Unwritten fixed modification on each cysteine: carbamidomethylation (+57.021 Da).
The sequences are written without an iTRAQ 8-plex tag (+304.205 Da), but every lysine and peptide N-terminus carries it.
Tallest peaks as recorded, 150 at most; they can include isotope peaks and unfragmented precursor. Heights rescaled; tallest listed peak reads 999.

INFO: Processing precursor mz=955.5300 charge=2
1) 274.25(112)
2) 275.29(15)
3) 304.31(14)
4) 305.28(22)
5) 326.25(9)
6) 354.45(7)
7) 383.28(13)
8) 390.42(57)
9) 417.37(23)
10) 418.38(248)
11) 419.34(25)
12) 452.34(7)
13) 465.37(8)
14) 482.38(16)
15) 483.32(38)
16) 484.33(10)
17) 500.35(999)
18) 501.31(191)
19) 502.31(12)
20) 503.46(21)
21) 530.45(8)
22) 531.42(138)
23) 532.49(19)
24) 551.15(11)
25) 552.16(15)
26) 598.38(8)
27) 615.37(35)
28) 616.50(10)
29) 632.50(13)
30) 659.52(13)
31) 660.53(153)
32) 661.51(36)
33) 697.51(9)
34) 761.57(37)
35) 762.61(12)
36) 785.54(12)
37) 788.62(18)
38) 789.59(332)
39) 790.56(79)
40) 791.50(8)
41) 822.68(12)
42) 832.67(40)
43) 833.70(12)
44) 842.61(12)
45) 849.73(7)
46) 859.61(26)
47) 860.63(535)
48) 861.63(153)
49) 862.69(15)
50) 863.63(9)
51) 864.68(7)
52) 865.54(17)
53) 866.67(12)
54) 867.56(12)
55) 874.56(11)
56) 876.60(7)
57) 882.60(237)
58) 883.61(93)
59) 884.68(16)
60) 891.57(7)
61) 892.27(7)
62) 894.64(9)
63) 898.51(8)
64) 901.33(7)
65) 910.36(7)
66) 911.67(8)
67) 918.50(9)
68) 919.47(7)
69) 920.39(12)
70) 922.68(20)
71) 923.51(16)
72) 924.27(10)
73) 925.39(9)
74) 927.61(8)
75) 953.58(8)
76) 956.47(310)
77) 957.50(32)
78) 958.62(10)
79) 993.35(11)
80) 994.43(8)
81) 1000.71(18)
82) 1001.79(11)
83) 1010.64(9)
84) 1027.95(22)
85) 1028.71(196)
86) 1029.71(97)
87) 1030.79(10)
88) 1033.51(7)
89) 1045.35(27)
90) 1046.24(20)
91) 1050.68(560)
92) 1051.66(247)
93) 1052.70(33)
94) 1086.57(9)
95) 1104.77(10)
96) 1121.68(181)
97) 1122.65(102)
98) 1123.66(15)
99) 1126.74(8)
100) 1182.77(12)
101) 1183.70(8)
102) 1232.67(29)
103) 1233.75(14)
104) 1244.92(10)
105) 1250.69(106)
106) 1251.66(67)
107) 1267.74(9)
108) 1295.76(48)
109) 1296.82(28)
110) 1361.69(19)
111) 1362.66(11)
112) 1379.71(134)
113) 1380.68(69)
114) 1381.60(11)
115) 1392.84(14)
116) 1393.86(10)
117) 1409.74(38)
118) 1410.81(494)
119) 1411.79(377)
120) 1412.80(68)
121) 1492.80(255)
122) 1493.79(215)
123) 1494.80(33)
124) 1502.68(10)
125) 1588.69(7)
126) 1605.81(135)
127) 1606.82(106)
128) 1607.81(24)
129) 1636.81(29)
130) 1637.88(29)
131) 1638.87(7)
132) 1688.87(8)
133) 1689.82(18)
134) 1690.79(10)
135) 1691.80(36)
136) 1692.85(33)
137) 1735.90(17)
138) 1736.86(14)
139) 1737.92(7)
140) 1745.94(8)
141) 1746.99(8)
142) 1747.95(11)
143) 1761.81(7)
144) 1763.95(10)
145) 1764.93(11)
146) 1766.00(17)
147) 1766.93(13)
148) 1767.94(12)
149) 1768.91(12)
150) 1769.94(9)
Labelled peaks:
* 274.25 = y2
* 390.42 = a1
* 418.38 = b1
* 419.34 = b1 isotope
* 483.32 = y4-NH3
* 484.33 = y4-NH3 isotope
* 500.35 = y4
* 501.31 = y4 isotope
* 503.46 = a2
* 531.42 = b2
* 532.49 = b2 isotope
* 615.37 = y5
* 616.50 = y5 isotope
* 660.53 = b3
* 661.51 = b3 isotope
* 761.57 = a4
* 789.59 = b4
* 790.56 = b4 isotope
* 832.67 = a5
* 860.63 = b5
* 861.63 = b5 isotope
* 882.60 = y8
* 883.61 = y8 isotope
* 1028.71 = b7
* 1029.71 = b7 isotope
* 1050.68 = y10
* 1051.66 = y10 isotope
* 1121.68 = y11
* 1122.65 = y11 isotope
* 1232.67 = y12-H2O
* 1233.75 = y12-H2O isotope
* 1250.69 = y12
* 1251.66 = y12 isotope
* 1295.76 = b10
* 1296.82 = b10 isotope
* 1379.71 = y13
* 1380.68 = y13 isotope
* 1410.81 = b11
* 1411.79 = b11 isotope
* 1492.80 = y14
* 1493.79 = y14 isotope
* 1636.81 = b13
* 1637.88 = b13 isotope
Possible sequences: {"IIEEAPAPGIDPEVR": "confident, 99%"}
Mods: only the fixed ones
Elemental formula: C78[13C]7H140N21[15N]O27
Monoisotopic mass: 1909.0463 Da
Share of listed intensity explained: 78%
Backbone bonds with an ion: 9 of 14
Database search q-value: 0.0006
Neutral mass: 1909.045 Da

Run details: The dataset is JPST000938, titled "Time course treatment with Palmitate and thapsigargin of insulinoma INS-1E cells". The sample was taken from Rattus rattus. Digested with trypsin. MS2 spectra: CID, acquired on LTQ Orbitrap Velos. Expect fragment mass errors of up to 0.5 m/z.